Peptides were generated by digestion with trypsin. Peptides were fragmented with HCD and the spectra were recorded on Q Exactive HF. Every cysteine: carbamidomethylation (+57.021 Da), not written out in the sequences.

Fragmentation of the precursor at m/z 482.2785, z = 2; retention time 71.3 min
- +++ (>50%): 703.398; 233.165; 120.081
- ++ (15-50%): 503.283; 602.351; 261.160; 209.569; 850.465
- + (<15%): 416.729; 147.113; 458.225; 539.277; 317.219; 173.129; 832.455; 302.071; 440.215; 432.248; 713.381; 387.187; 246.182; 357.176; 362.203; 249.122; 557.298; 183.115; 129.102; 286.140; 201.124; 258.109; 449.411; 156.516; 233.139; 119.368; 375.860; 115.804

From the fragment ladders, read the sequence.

The precursor, m/z 482.2785 with charge state 2+, has neutral mass 962.542 Da.

Stepping through the y ions from the C-terminus, beginning from water plus a proton (19.018):
y1 147.113: +128.095 = K
y2 246.182: +99.069 = V
y3 317.219: +71.037 = A
y4 432.248: +115.029 = D
y5 503.283: +71.035 = A
y6 602.351: +99.068 = V
y7 703.398: +101.047 = T
y8 850.465: +147.067 = F
Step from the final y ion to the whole peptide (MH+): 113.08 = L/I

In the b series, reading runs from the N-terminus and begins at a proton (1.007):
b2 261.160: +260.153 = a mass that would fit F + L/I
b3 362.203: +101.043 = T

So the match is LFTVADAVK, and its mass works out to 962.544 Da. The steps do not tell L from I, so the letters chosen there are not shown by the ladders.

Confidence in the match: 99%
Explained peaks: 120.081 immonium F; 129.102 y1-H2O; 147.113 y1; 173.129 TV-CO internal; 183.115 TV-H2O internal; 201.124 TV internal; 233.165 a2; 246.182 y2; 249.122 FT internal; 258.109 ADA internal; 261.160 b2; 286.140 VAD internal; 317.219 y3; 357.176 VADA internal; 362.203 b3; 387.187 TVAD internal; 416.729 y8-H2O(2+); 432.248 y4; 503.283 y5; 602.351 y6; 703.398 y7; 832.455 y8-H2O; 850.465 y8